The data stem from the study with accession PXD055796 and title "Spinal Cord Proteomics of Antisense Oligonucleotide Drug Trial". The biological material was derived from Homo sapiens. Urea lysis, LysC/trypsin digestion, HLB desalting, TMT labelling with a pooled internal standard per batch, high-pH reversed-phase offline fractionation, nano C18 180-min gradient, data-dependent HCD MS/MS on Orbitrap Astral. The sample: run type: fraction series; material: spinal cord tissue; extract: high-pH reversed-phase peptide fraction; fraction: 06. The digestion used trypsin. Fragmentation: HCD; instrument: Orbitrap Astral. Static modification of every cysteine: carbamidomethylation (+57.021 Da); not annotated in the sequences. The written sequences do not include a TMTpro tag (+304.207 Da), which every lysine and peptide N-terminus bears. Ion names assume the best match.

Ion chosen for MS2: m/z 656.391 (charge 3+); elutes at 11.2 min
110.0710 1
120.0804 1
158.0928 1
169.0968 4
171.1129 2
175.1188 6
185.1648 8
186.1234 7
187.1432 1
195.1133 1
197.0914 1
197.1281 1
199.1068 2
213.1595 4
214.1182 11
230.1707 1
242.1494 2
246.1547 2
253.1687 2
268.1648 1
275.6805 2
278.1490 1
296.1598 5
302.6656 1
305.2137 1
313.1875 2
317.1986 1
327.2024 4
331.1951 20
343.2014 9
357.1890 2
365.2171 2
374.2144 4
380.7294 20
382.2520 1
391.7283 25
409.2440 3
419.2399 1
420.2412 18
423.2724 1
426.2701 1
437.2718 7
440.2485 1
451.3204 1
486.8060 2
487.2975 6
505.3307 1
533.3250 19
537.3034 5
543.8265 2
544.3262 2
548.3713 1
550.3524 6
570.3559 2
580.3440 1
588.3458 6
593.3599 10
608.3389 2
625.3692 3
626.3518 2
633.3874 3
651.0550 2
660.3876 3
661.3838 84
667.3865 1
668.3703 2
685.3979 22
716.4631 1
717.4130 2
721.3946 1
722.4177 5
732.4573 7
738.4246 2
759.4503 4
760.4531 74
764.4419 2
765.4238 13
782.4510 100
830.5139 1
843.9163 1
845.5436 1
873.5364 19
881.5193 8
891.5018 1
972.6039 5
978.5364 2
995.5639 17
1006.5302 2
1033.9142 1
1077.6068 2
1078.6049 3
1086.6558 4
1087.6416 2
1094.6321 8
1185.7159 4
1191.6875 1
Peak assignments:
* 175.1188 = y1 +R
* 246.1547 = y2 +A
* 374.2144 = y3 +Q
* 487.2975 = y4 +I
* 588.3458 = y5 +T
* 685.3979 = y6 +P
* 343.2014 = y6++
* 782.4510 = y7 +P
* 391.7283 = y7++
* 881.5193 = y8 +V
* 995.5639 = y9 +N
* 1094.6321 = y10 +V
* 420.2412 = b1 +D
* 533.3250 = b2 +I
* 661.3838 = b3 +Q
* 760.4531 = b4 +V
* 873.5364 = b5 +I
* 972.6039 = b6 +V
* 1086.6558 = b7 +N
* 1185.7159 = b8 +V
* 158.0928 = y1-NH3
* 357.1890 = y3-NH3
* 667.3865 = y6-H2O
* 668.3703 = y6-NH3
* 764.4419 = y7-H2O
* 765.4238 = y7-NH3
* 978.5364 = y9-NH3
* 1077.6068 = y10-NH3
* 505.3307 = a2
* 633.3874 = a3
* 732.4573 = a4
* 845.5436 = a5
* 171.1129 = int. PT-CO
* 185.1648 = int. VI-CO
* 186.1234 = int. VN-CO
* 195.1133 = int. PP
* 197.1281 = int. VP
* 199.1068 = int. PT
* 213.1595 = int. VI
* 214.1182 = int. VN
* 242.1494 = int. IQ
* 278.1490 = int. PPT-H2O
* 296.1598 = int. PPT
* 313.1875 = int. VNV
* 327.2024 = int. IVN
* 409.2440 = int. PPTI
* 426.2701 = int. VIVN
* 440.2485 = int. PTIQ
* 537.3034 = int. PPTIQ
* 608.3389 = int. PPTIQA
* 305.2137 = whole tag
Candidates:
* DIQVIVNVPPTIQAR | 0.99
Modified residues: only the fixed ones
Elemental formula: C82[13C]7H152N22[15N]2O25
Calculated monoisotopic mass: 1966.1536 Da
Backbone bonds with an ion: 14 of 14
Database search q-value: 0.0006
From protein: Neural cell adhesion molecule 1 (NCAM1, P13591)
Protein positions: 203-217
Taxon: Homo sapiens
Precursor neutral mass: 1966.151 Da
Residues whose order the peaks leave open: none